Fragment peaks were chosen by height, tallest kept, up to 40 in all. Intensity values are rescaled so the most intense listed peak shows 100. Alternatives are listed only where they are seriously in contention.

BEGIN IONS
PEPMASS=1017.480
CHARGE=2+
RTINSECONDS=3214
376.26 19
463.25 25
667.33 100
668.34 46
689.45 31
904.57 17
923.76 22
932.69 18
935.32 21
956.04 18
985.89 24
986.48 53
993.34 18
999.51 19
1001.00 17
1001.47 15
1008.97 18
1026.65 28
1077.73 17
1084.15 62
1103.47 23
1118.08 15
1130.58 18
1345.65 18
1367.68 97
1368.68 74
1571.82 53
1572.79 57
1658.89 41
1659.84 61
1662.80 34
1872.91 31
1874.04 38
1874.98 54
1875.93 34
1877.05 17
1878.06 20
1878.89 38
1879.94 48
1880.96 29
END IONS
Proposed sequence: (+304.21)-ASPEQSYQGDMYPTR (confidence 90%)
Modifications: a TMTpro tag on the N-terminus
Chemical formula: C81[13C]7H133N21[15N]2O30S
Explained intensity: 43%
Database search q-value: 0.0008
Order not shown by the fragments: P3-E4, Q5-S6, Y7-D10, M11-R15
Fragment matches:
* 376.26 = b1+
* 463.25 = b2+
* 667.33 = y5+
* 668.34 = y5+ isotope
* 689.45 = b4+
* 904.57 = b6+
* 1130.58 = y9+
* 1345.65 = y11+
* 1367.68 = b10+
* 1368.68 = b10+ isotope
* 1571.82 = y13+
* 1572.79 = y13+ isotope
* 1658.89 = y14+

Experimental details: The biological material was derived from Macaca mulatta. Recorded for this sample: run type: fraction series; material: seminal fluid; mixed conditions: pre-THC, moderate THC, heavy THC and post-discontinuation samples plus pooled reference. Proteolytic enzyme: trypsin. What were the spectra measured on? Orbitrap Fusion. Low-resolution MS/MS; allow 0.5 m/z on fragment masses.